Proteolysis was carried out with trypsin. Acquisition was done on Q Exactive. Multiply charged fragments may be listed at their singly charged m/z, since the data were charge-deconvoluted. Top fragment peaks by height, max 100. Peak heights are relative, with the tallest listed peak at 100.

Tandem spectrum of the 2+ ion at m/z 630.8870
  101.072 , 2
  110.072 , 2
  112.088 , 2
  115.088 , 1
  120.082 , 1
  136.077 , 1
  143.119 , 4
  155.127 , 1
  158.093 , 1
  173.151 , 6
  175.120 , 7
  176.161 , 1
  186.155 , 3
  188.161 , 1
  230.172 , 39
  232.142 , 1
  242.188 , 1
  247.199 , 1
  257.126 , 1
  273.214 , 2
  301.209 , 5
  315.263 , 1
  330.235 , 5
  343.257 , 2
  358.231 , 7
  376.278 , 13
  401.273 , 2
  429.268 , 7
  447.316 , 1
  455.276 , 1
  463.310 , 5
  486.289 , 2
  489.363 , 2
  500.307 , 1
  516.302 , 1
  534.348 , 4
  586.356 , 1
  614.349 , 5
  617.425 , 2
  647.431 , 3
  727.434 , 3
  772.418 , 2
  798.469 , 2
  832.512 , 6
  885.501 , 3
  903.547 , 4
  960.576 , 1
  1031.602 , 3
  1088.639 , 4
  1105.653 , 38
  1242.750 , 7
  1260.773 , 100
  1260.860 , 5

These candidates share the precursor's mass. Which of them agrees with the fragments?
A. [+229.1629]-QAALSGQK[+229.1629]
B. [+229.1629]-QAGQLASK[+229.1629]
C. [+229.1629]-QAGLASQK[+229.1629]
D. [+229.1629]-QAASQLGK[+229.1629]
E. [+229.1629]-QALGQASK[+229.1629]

Best fit: B
Matched ions (b and y): 7 for A, 13 for B, 7 for C, 7 for D and 10 for E.

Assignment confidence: 99%
Fragment annotation:
m/z 101.072: imm Q
m/z 230.172: intact tag
m/z 257.126: int(AGQ)
m/z 330.235: a1
m/z 358.231: b1
m/z 376.278: y1
m/z 401.273: a2
m/z 429.268: b2
m/z 463.310: y2
m/z 486.289: b3
m/z 534.348: y3
m/z 586.356: a4
m/z 614.349: b4
m/z 647.431: y4
m/z 727.434: b5
m/z 798.469: b6
m/z 832.512: y6
m/z 885.501: b7
m/z 903.547: y7
m/z 1260.773: precursor